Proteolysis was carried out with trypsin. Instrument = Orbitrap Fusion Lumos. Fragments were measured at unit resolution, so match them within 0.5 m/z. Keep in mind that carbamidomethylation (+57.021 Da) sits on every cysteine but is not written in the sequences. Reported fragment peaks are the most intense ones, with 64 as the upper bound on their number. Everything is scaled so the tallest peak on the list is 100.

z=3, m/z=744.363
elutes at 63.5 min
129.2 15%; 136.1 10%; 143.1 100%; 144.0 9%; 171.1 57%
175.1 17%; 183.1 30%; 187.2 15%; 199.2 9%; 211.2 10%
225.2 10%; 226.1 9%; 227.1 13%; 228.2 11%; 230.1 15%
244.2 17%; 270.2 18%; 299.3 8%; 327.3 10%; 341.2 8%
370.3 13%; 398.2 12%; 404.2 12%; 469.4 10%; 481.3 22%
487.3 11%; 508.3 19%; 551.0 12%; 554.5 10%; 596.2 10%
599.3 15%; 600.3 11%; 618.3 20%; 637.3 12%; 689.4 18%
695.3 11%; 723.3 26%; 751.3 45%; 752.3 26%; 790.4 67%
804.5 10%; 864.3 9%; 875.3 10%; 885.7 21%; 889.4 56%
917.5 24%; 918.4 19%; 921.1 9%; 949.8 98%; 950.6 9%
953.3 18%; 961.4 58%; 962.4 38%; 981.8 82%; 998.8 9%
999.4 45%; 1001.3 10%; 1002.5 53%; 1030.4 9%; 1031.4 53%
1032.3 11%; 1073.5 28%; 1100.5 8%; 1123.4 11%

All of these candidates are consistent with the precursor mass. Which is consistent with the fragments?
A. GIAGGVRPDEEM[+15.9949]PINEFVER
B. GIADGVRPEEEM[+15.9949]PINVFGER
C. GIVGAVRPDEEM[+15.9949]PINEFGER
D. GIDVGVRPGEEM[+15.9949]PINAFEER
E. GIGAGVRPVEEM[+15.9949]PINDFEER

The answer is GIVGAVRPDEEM[+15.9949]PINEFGER, option C. Tally of matched b and y ions: 4 for A, 4 for B, 17 for C, 4 for D and 8 for E.

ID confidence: high
Fragment annotation:
- 175.1: y1
- 508.3: y4
- 637.3: y5
- 751.3: y6
- 864.3: y7
- 961.4: y8
- 481.3: y8++
- 917.5: y15++
- 981.8: y17++
- 1031.4: y18++
- 171.1: b2
- 270.2: b3
- 398.2: b5
- 143.1: a2
- 370.3: a5
- 327.3: b7++ or b4
- 752.3: y6 isotope
- 962.4: y8 isotope